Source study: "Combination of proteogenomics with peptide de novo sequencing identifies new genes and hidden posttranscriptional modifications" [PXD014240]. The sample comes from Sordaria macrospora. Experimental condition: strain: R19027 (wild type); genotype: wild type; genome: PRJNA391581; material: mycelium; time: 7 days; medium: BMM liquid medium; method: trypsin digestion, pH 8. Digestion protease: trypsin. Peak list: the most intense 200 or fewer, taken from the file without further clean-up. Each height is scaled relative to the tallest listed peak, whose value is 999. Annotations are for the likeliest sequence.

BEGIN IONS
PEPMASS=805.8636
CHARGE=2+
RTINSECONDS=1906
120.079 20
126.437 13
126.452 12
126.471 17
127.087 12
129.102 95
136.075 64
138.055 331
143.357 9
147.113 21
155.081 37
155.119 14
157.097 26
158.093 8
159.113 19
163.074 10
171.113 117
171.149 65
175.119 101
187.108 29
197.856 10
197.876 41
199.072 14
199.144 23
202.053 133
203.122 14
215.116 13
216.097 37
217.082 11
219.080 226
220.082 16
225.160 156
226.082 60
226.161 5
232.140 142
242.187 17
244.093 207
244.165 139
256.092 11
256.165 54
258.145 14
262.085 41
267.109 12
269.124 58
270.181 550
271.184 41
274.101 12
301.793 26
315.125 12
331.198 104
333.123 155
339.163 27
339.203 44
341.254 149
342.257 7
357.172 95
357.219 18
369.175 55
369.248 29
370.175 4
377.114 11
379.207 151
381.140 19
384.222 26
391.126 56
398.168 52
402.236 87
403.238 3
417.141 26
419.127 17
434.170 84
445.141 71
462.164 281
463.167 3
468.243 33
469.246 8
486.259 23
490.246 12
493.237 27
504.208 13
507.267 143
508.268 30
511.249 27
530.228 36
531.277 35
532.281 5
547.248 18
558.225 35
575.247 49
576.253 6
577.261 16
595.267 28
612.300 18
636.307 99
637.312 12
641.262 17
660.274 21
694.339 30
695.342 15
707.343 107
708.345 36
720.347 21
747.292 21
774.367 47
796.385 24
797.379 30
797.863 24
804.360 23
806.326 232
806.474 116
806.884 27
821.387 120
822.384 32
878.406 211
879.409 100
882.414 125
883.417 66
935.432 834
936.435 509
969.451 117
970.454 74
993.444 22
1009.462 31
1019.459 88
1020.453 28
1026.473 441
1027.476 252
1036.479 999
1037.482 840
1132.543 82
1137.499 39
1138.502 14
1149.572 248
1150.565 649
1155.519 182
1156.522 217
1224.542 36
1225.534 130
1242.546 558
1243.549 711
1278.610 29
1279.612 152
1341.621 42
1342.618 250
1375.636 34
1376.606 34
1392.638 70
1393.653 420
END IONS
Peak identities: {"120.079": "F immonium", "155.081": "b2-CH4SO", "158.093": "y1-NH3", "175.119": "y1", "215.116": "y2-NH3", "216.097": "internal TGG", "219.080": "b2", "220.082": "b2 iso1", "232.140": "y2", "269.124": "b3-CH4SO", "333.123": "b3", "379.207": "y3", "391.126": "internal M[+15.9949]NE", "398.168": "b4-CH4SO", "434.170": "a4", "445.141": "b4-NH3", "462.164": "b4", "463.167": "b4 iso1", "490.246": "y4-NH3", "504.208": "internal M[+15.9949]NEL", "507.267": "y4", "508.268": "y4 iso1", "511.249": "b5-CH4SO", "558.225": "b5-NH3", "575.247": "b5", "576.253": "b5 iso1", "612.300": "b6-CH4SO", "636.307": "y5", "637.312": "y5 iso1", "707.343": "y6", "708.345": "y6 iso1", "821.387": "y7", "822.384": "y7 iso1", "878.406": "y8", "879.409": "y8 iso1", "935.432": "y9", "936.435": "y9 iso1", "1019.459": "y10-NH3", "1036.479": "y10", "1037.482": "y10 iso1", "1132.543": "y11-NH3", "1149.572": "y11", "1278.610": "y12", "1375.636": "y13-NH3", "1392.638": "y13"}
Hits:
* AM[+15.9949]NELTGGNAEQFGR (confidence 0.99)
Modified residues: oxidation on M2
Molecular formula: C65H103N21O25S
Calculated mass: 1609.7155 Da
Bond coverage: 13 of 14
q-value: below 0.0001
Protein match: Epl1 protein (SMACR_08232, A0A8S8ZGS8)
Protein positions: 109-123
Taxon: Sordaria macrospora
Observed mass: 1609.713 Da
Residues whose order the peaks leave open: A1-M2
Likely interfering peptide: LGVVSEGSSTYEASPK, charge 2, m/z 805.90; its peaks: y1 147.113, b2 171.113, y2 244.165, b3 270.181, y3 331.198, b4 369.248, y4 402.236, y5 531.277, y6 694.339, y8 882.414, y9 969.451, y10 1026.473, y11 1155.519, y12 1242.546, y13 1341.621